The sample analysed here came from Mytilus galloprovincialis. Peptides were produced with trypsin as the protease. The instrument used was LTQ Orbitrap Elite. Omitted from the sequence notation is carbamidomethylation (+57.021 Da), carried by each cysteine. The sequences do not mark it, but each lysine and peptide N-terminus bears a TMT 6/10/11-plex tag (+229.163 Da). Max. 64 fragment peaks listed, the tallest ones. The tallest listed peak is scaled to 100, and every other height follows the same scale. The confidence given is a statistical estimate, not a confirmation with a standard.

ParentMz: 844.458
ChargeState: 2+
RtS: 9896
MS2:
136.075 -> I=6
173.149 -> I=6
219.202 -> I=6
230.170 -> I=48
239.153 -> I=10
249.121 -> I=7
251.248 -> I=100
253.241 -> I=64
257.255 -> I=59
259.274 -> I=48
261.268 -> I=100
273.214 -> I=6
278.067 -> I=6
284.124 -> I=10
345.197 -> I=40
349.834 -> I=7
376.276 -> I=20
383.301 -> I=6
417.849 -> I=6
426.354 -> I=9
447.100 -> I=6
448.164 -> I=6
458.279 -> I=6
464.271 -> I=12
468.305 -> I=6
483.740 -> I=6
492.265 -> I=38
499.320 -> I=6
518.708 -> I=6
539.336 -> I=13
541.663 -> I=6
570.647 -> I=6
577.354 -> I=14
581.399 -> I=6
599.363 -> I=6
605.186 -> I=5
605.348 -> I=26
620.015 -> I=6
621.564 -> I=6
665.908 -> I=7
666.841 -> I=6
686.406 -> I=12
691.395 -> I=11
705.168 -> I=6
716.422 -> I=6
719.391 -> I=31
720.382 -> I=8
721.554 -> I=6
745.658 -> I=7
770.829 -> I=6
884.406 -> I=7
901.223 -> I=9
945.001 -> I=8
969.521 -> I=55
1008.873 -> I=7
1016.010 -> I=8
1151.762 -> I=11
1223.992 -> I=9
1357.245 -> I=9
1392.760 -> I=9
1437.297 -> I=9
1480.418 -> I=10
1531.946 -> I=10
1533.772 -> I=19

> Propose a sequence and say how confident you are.
DFLNPGEFYK
Match confidence: 99%

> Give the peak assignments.
376.276 [y1]; 539.336 [y2]; 686.406 [y3]; 969.521 [y6]; 345.197 [b1]; 492.265 [b2]; 605.348 [b3]; 719.391 [b4]; 464.271 [a2]; 577.354 [a3]; 691.395 [a4]; 284.124 [int. PGE]; 136.075 [Imm-Y]; 230.170 [cleaved tag]

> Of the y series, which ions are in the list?
y1, y2, y3 and y6.

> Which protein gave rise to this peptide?
Uncharacterized protein (MGAL_10B079211, A0A8B6EH93), residues 9793 to 9802 (shared; other genes: 2).